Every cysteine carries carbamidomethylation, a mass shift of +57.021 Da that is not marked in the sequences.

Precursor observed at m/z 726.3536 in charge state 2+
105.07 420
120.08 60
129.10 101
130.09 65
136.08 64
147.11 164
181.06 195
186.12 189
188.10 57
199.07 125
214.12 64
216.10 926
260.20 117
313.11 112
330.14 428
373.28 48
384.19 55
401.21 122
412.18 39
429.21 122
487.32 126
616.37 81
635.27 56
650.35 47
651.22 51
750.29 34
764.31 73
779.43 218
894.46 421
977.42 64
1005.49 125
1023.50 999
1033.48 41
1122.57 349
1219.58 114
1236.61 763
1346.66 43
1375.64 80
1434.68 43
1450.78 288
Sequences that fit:
1) SQNVEDYENIIK (prob. 99%)
Modifications: none
Calculated mass: 1450.6940 Da
Intensity explained: 80%
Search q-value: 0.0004
Measured neutral mass: 1450.693 Da
Residues the ladder does not order: S1-Q2
Labelled peaks:
105.07 420 ?
120.08 60 ?
129.10 101 y1-H2O
130.09 65 y1-NH3
136.08 64 Imm-Y
147.11 164 y1
181.06 195 ?
186.12 189 internal NV-CO
188.10 57 a2
199.07 125 b2-NH3
214.12 64 internal NV
216.10 926 b2
260.20 117 y2
313.11 112 b3-NH3
330.14 428 b3
373.28 48 y3
384.19 55 ?
401.21 122 a4
412.18 39 b4-NH3
429.21 122 b4
487.32 126 y4
616.37 81 y5
635.27 56 ?
650.35 47 ?
651.22 51 ?
750.29 34 ?
764.31 73 ?
779.43 218 y6
894.46 421 y7
977.42 64 ?
1005.49 125 y8-H2O
1023.50 999 y8
1033.48 41 ?
1122.57 349 y9
1219.58 114 y10-NH3
1236.61 763 y10
1346.66 43 y11-H2O
1375.64 80 ?
1434.68 43 ?
1450.78 288 ?

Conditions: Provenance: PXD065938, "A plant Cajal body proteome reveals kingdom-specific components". The sample under study is from Nicotiana benthamiana. The sample: material: leaf nuclear fractions and isolated Cajal bodies; extract: fluorescence-activated sorted nuclei and particles, crosslink reversed; method: label-free, Orbitrap Exploris 480, top20 HCD; pooled peak list. Proteolysis: trypsin. Where isotope peaks gave a fragment's charge, it was converted to its singly charged m/z.